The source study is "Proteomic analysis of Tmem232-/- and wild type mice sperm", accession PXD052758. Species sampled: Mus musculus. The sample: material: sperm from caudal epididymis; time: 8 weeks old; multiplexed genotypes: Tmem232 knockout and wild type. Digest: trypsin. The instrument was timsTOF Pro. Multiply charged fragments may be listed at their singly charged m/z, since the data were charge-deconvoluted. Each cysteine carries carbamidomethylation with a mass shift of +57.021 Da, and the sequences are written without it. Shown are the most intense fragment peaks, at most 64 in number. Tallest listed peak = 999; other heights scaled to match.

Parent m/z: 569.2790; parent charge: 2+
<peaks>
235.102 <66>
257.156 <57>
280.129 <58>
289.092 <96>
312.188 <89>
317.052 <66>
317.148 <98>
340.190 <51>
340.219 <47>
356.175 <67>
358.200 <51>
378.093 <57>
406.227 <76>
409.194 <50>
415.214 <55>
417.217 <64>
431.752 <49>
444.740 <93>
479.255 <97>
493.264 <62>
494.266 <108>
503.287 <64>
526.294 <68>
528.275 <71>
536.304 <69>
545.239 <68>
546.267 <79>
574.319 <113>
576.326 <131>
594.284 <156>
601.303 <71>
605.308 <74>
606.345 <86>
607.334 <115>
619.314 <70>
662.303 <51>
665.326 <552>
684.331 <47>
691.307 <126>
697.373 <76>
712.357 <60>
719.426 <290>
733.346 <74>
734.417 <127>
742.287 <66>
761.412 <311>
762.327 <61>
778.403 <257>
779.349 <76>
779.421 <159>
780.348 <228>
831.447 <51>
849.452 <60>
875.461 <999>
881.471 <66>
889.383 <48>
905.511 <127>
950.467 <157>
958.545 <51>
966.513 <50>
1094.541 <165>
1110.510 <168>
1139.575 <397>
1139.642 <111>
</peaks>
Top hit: DFPLADGFQK (0.99)
Modified residues: none | Bond coverage: 5 of 9 | Species: Mus musculus | Measured neutral mass: 1136.543 Da
Fragment annotation:
<peaks>
235.102 <66> (a2)
257.156 <57> (unassigned)
280.129 <58> (unassigned)
289.092 <96> (unassigned)
312.188 <89> (unassigned)
317.052 <66> (unassigned)
317.148 <98> (unassigned)
340.190 <51> (unassigned)
340.219 <47> (unassigned)
356.175 <67> (unassigned)
358.200 <51> (unassigned)
378.093 <57> (unassigned)
406.227 <76> (unassigned)
409.194 <50> (unassigned)
415.214 <55> (unassigned)
417.217 <64> (unassigned)
431.752 <49> (unassigned)
444.740 <93> (unassigned)
479.255 <97> (y4)
493.264 <62> (unassigned)
494.266 <108> (unassigned)
503.287 <64> (unassigned)
526.294 <68> (unassigned)
528.275 <71> (unassigned)
536.304 <69> (unassigned)
545.239 <68> (unassigned)
546.267 <79> (unassigned)
574.319 <113> (unassigned)
576.326 <131> (unassigned)
594.284 <156> (y5)
601.303 <71> (unassigned)
605.308 <74> (unassigned)
606.345 <86> (unassigned)
607.334 <115> (unassigned)
619.314 <70> (unassigned)
662.303 <51> (unassigned)
665.326 <552> (y6)
684.331 <47> (unassigned)
691.307 <126> (unassigned)
697.373 <76> (unassigned)
712.357 <60> (unassigned)
719.426 <290> (unassigned)
733.346 <74> (unassigned)
734.417 <127> (unassigned)
742.287 <66> (unassigned)
761.412 <311> (unassigned)
762.327 <61> (unassigned)
778.403 <257> (y7)
779.349 <76> (unassigned)
779.421 <159> (unassigned)
780.348 <228> (unassigned)
831.447 <51> (unassigned)
849.452 <60> (unassigned)
875.461 <999> (y8)
881.471 <66> (unassigned)
889.383 <48> (unassigned)
905.511 <127> (unassigned)
950.467 <157> (unassigned)
958.545 <51> (unassigned)
966.513 <50> (unassigned)
1094.541 <165> (unassigned)
1110.510 <168> (unassigned)
1139.575 <397> (unassigned)
1139.642 <111> (unassigned)
</peaks>